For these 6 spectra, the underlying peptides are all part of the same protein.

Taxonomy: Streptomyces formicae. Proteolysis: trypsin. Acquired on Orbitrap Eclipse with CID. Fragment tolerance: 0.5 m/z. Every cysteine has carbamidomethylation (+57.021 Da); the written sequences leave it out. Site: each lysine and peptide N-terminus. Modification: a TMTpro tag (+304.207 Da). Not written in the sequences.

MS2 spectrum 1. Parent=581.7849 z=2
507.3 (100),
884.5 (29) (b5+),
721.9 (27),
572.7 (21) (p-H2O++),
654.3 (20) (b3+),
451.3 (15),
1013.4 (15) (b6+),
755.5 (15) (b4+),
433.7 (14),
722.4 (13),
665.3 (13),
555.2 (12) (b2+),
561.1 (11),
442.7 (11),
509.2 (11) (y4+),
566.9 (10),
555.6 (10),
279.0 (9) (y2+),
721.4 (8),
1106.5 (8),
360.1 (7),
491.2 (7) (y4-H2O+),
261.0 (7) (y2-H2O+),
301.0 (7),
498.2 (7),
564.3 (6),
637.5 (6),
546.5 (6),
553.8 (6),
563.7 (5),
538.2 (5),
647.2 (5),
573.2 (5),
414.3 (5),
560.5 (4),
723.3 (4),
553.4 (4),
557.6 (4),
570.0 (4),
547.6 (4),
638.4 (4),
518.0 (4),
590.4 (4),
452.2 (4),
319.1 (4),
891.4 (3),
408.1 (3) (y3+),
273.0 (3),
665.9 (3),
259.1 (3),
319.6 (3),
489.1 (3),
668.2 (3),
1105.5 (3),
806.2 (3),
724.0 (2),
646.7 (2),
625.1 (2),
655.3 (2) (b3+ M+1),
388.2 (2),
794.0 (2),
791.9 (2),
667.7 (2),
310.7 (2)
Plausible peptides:
1) SYVTEEM, secure

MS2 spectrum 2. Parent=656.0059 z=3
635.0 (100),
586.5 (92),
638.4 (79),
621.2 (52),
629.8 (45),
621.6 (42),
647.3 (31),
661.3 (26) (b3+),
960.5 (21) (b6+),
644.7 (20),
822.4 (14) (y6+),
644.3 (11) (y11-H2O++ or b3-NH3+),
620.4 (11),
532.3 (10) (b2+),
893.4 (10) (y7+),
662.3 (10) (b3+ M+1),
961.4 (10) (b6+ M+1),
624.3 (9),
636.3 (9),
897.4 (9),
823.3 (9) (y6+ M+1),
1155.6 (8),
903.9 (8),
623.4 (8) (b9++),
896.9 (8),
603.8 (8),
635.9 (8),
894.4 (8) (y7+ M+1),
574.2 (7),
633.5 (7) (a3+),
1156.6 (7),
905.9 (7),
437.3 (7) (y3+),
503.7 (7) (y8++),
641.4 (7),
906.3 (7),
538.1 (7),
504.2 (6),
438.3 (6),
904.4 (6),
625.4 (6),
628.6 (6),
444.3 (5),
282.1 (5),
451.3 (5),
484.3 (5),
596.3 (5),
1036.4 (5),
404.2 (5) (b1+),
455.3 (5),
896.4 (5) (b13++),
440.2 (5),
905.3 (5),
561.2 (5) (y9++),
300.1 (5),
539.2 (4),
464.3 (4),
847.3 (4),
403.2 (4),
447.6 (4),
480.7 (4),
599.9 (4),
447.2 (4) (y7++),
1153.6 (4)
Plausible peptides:
1) VQEPSDLATM[+15.9949]HYVR, secure

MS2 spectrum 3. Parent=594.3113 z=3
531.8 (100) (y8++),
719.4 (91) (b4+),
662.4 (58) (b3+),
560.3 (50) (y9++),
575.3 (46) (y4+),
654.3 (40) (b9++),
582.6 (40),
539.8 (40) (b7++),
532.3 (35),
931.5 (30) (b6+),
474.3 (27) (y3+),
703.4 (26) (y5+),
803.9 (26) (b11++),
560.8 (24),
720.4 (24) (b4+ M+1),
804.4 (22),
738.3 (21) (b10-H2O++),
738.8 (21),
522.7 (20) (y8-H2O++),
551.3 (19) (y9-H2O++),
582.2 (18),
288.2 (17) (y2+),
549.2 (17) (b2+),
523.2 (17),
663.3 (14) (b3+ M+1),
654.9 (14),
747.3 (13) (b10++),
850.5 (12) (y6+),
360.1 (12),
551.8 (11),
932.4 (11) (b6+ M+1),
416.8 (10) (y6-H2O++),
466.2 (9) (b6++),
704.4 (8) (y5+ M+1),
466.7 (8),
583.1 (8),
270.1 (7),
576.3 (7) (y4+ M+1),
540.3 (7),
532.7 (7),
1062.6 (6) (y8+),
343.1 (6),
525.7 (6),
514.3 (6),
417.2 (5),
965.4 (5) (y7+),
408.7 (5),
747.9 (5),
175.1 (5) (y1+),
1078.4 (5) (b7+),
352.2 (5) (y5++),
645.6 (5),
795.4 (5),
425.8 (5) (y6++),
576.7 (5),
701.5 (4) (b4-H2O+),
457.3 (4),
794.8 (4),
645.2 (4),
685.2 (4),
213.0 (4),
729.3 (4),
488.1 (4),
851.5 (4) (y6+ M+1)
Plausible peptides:
1) EDLGPDFQTWLR, secure

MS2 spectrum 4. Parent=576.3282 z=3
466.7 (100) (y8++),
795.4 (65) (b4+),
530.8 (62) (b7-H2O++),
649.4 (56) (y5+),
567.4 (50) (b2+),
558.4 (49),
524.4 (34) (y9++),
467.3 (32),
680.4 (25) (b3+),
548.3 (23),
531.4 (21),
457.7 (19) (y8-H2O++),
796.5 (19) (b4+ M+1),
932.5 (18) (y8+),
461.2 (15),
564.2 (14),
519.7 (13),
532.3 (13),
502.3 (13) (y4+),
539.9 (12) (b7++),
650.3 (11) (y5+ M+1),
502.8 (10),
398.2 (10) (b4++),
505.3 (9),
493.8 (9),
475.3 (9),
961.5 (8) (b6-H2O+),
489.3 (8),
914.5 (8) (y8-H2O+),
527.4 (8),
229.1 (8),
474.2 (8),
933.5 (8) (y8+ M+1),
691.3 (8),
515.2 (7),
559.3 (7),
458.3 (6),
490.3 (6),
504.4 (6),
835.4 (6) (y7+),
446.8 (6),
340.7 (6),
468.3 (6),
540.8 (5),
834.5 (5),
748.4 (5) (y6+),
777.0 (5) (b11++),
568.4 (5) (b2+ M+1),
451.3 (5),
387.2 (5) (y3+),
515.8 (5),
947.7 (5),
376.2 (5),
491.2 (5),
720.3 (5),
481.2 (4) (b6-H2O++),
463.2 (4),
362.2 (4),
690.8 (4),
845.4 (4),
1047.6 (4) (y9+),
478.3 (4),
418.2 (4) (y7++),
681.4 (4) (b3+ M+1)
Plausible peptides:
1) YVLDPSVFDVLR, secure

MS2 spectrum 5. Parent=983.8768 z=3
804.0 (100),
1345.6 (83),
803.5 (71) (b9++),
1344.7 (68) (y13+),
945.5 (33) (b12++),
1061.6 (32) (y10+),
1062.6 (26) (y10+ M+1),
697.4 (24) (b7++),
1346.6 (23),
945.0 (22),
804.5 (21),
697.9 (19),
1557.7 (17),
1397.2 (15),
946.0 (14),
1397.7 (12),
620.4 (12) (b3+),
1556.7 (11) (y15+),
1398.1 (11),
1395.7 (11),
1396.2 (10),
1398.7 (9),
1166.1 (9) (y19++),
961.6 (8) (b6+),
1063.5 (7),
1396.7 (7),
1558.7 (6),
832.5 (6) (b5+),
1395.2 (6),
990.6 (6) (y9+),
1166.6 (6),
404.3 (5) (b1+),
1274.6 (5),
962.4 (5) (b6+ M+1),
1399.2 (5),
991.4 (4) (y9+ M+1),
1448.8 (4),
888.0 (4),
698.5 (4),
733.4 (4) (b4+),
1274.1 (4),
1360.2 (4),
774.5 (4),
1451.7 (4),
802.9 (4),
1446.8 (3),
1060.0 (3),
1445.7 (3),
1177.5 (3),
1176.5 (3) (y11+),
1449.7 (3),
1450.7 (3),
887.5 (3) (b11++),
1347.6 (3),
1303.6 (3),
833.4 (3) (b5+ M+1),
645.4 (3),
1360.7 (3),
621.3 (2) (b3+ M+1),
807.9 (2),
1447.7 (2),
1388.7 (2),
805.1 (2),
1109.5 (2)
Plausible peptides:
1) VTDLVEKPDPADAPSNYAIIGR, secure

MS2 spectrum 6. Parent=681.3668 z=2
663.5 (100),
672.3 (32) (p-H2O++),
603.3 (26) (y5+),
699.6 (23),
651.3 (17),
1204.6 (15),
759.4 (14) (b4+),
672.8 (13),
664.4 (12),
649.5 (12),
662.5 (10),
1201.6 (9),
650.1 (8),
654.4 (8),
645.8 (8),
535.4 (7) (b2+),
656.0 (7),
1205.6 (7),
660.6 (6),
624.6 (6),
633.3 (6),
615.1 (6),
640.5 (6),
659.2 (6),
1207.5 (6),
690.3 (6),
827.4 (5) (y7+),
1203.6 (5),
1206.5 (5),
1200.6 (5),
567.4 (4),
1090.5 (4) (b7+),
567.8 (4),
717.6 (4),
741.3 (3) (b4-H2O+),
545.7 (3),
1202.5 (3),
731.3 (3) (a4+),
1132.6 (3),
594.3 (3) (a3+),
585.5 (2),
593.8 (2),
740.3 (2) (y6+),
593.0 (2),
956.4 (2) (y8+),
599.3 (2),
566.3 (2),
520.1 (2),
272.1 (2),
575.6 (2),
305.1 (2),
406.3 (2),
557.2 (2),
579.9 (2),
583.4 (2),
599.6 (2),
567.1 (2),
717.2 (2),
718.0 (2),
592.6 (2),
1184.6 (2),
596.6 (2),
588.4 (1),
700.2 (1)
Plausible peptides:
1) TESHPPHPR, probable

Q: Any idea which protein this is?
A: UTP--glucose-1-phosphate uridylyltransferase (KY5_3383c, A0A291Q9L7).

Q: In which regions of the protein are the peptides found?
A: TESHPPHPR (2-10), VQEPSDLATMHYVR (97-110), VTDLVEKPDPADAPSNYAIIGR (194-215), YVLDPSVFDVLR (216-227), EDLGPDFQTWLR (286-297), SYVTEEM (298-304).

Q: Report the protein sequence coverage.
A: The covered part amounts to 76 of 304 residues (25%).